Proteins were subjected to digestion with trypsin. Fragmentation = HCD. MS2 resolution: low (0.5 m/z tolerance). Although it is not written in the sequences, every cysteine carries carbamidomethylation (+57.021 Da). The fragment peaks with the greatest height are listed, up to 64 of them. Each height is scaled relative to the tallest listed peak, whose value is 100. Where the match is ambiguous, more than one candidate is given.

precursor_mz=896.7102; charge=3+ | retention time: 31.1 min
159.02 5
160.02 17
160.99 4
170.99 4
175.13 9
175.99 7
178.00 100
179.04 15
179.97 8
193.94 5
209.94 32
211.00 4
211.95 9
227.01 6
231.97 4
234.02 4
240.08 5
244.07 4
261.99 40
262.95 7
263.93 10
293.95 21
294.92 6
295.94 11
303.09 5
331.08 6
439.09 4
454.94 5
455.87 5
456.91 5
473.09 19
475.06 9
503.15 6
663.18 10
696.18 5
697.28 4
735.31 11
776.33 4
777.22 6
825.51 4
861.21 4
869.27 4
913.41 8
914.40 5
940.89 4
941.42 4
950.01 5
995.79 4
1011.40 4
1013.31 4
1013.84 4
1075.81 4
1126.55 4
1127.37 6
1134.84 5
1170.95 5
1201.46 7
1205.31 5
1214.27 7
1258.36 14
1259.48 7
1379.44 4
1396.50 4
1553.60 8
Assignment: TCSAQDQCALGTHGCQHICVNDR, probability 0.99
Formula: C103H166N38O39S4
Monoisotopic mass: 2687.1057 Da
Cleavages seen: 10 of 22
Observed mass: 2687.109 Da
Order not shown by the fragments: T1-C2, S3-A4, Q5-C8, A9-L10, G11-H13, C15-Q16, I18-C19, V20-D22
Peaks accounted for: {"b2": 261.99, "y10": 1258.36, "b14-H2O(2+)": 735.31, "y5 or b6": 663.18, "y1": 175.13, "y13": 1553.60, "y7": 913.41, "y9": 1201.46, "y10 13C": 1259.48, "y13(2+)": 777.22, "b3-H2O": 331.08, "y4": 503.15, "y7 13C": 914.40, "y19(2+)": 1134.84, "y6": 776.33, "b2-H2O": 244.07, "y15(2+)": 869.27, "a2": 234.02}